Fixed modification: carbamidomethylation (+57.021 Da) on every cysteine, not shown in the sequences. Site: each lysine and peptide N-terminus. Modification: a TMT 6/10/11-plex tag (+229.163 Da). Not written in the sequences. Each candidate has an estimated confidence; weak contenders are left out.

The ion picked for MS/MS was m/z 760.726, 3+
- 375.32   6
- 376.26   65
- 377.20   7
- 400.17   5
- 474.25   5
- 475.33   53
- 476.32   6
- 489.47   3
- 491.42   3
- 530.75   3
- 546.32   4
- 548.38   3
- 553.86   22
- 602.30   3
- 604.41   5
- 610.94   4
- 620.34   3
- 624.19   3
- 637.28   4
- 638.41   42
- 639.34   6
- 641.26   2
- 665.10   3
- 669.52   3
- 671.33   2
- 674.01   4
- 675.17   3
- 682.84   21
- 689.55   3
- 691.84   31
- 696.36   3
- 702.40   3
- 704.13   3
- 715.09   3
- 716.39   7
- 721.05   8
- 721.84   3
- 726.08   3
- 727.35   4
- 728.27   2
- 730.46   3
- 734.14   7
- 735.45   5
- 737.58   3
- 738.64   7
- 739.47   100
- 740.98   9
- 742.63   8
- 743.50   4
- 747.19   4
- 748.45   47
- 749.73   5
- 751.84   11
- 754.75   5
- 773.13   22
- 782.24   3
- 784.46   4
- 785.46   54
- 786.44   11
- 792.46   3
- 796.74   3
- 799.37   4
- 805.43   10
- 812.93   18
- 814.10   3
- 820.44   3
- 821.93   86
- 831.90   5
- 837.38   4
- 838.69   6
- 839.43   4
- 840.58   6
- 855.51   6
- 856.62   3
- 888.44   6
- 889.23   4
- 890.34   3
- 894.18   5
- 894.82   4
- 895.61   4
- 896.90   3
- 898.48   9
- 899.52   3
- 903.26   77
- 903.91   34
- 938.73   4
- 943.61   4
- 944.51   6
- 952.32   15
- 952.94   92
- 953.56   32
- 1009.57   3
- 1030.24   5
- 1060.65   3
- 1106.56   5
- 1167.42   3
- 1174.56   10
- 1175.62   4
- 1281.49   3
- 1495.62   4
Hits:
#1 DVFDCTAENTLFYVK 0.99
Monoisotopic mass: 2279.1550 Da
Bond coverage: 7 of 14
Taxon: Homo sapiens
Peak labels: y1 376.26; y2 475.33; y3 638.41; y4 785.46; y5 898.48; b8 1167.42; b9 1281.49; b9 2+ 641.26; b10 2+ 691.84; b11 1495.62; b11 2+ 748.45; b12 2+ 821.93; b13 2+ 903.26; b14 2+ 952.94; y3-H2O 620.34; b10-H2O 2+ 682.84; b11-H2O 2+ 739.47; b12-H2O 2+ 812.93; y1 13C 377.20; y2 13C 476.32; y3 13C 639.34; y4 13C 786.44; y5 13C 899.52

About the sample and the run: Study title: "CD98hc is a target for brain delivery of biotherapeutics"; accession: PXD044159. Taxonomy: Homo sapiens. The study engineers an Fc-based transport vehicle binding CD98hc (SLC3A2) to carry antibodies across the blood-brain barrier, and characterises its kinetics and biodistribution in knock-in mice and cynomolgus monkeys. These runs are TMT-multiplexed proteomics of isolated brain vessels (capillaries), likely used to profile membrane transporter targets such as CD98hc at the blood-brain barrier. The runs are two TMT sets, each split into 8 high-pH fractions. Enzyme: trypsin. Fragmentation by CID; spectra measured on Orbitrap Fusion. MS2 resolution: low (0.5 m/z tolerance).